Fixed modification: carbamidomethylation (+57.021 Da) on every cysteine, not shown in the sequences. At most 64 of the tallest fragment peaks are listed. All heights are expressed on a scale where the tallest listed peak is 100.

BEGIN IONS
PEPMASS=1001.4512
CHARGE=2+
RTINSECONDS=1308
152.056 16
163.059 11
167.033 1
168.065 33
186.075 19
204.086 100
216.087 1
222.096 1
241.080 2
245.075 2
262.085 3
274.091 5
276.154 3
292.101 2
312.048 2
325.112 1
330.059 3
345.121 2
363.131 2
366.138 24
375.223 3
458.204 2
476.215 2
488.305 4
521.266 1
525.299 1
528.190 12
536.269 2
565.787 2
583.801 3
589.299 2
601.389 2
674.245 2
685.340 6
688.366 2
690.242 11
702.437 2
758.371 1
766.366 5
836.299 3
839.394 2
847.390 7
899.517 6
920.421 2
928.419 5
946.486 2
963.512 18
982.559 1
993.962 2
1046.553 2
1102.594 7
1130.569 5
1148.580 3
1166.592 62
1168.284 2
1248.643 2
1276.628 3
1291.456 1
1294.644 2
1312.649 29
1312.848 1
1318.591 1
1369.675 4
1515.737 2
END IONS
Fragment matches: y2 +EK 276.154; y3 +V 375.223; y4 +L 488.305; y5 +L 601.389; y6 +T 702.437; b2 +NM(+15.99) 262.085; b3 +T 363.131; b4 +L 476.215; b5 +L 589.299; b6 +V 688.366; b3-H2O 345.121; b4-H2O 458.204; b5-CH4SO 525.299; oxonium HexNAc-2H2O 168.065; oxonium HexNAc-H2O 186.075; oxonium HexNAc 204.086; oxonium HexHexNAc 366.138; oxonium Hex2HexNAc 528.190; Y1^2 583.801; Y2^2 685.340; Y2+Fuc^2 758.371; Y3^2 766.366; Y4^2 847.390; Y5^2 928.419; Y0 963.512; Y1 1166.592; Y1+Fuc 1312.649; Y2 1369.675; Y2+Fuc 1515.737
Rank 1: NM(+15.99)TLLVEK, glycosylated (about 1038 Da of glycan, composition uncertain) (0.90)

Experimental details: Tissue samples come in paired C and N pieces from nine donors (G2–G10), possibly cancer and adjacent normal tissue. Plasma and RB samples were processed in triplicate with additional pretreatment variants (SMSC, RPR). The proteins underwent trypsin digestion. Fragmentation type: HCD.